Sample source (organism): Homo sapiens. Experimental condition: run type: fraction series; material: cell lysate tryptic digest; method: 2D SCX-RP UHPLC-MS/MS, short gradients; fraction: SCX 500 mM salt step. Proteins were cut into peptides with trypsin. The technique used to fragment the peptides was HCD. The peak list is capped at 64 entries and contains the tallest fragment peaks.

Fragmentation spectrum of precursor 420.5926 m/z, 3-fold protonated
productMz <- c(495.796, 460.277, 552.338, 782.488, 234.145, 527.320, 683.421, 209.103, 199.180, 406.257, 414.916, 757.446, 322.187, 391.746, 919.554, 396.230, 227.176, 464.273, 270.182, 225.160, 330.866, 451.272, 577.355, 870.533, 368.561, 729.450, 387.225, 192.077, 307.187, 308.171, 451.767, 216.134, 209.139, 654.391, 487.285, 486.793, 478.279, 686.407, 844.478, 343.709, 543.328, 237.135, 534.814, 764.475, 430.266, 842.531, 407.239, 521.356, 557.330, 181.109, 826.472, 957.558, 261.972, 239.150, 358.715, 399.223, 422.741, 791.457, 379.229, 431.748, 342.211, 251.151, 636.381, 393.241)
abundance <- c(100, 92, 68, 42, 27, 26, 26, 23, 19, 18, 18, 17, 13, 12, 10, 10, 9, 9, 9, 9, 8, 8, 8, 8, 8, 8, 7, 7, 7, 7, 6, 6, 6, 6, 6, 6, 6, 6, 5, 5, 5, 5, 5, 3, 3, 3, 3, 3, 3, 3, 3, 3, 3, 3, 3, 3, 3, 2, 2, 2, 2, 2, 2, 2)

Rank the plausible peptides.
(carb)-LLAHVRPPVSK
Match probability: 99%

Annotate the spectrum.
181.109 is int. AH-CO, 209.103 is int. AH, 209.139 is int. HV-CO, 216.134 is y2-H2O+, 234.145 is y2+, 237.135 is int. HV, 270.182 is b2+, 307.187 is y8+++, 308.171 is int. AHV, 322.187 is int. LAH, 330.866 is y9+++, 342.211 is y6++, 358.715 is b6-NH3++, 368.561 is y10+++, 391.746 is y7++, 407.239 is b7-NH3++, 414.916 is precursor-NH3+++, 430.266 is y4+, 451.272 is y8-H2O++, 451.767 is y8-NH3++, 460.277 is y8++, 464.273 is int. AHVR, 478.279 is b4+, 486.793 is y9-H2O++, 487.285 is y9-NH3++, 495.796 is y9++, 527.320 is y5+, 543.328 is y10-H2O++, 552.338 is y10++, 557.330 is b10++, 683.421 is y6+, 764.475 is y7-H2O+, 782.488 is y7+, 919.554 is y8+